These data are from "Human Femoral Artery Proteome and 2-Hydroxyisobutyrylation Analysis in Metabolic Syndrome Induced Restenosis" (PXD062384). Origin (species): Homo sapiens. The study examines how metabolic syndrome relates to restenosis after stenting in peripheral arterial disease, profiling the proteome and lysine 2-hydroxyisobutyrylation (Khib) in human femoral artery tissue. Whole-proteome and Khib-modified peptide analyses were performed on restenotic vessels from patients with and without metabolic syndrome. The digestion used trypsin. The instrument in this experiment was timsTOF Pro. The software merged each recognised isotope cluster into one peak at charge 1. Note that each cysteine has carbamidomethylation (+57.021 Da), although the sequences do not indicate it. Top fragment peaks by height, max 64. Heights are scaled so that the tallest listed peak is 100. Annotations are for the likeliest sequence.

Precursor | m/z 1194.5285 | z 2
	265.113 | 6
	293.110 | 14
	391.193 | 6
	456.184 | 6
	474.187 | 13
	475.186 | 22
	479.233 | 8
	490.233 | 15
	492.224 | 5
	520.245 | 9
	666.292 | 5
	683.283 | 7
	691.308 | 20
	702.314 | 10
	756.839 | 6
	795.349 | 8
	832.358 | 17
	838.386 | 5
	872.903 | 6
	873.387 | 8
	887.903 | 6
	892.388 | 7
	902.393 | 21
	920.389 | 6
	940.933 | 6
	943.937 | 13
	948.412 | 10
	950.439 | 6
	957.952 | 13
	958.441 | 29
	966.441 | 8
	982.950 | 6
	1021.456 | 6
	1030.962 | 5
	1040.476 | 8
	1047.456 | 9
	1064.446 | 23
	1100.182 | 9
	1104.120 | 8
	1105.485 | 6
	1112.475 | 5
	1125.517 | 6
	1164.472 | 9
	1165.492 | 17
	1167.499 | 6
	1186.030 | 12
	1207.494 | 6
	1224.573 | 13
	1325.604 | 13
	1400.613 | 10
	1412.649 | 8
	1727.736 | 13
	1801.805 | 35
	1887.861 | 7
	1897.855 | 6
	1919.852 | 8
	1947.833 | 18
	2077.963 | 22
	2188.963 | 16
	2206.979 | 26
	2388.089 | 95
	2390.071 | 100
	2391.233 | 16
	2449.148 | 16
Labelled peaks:
293.11,y2-H2O
456.18,y3-H2O
474.19,y3
490.23,b4
832.36,y7
892.39,b17-H2O 2+
948.41,b8
957.95,b18 2+
1030.96,b19-NH3 2+
1064.45,y19 2+
1112.48,y20-NH3 2+
1164.47,y11
1186.03,precursor-NH3 2+
1224.57,b10
1325.60,b11
1412.65,b12
1727.74,b16-NH3
1801.81,b17
1897.86,b18-NH3
2077.96,b19
2188.96,b20-H2O
2206.98,b20
Likeliest peptide: FINDYGTHYITSGSMGGIYEY (99%)
Molecular formula: C109H150N24O35S | Intensity explained: 34% | Backbone bonds with an ion: 11 of 20 | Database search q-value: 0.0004 | Taxon: Homo sapiens | Neutral mass: 2387.042 Da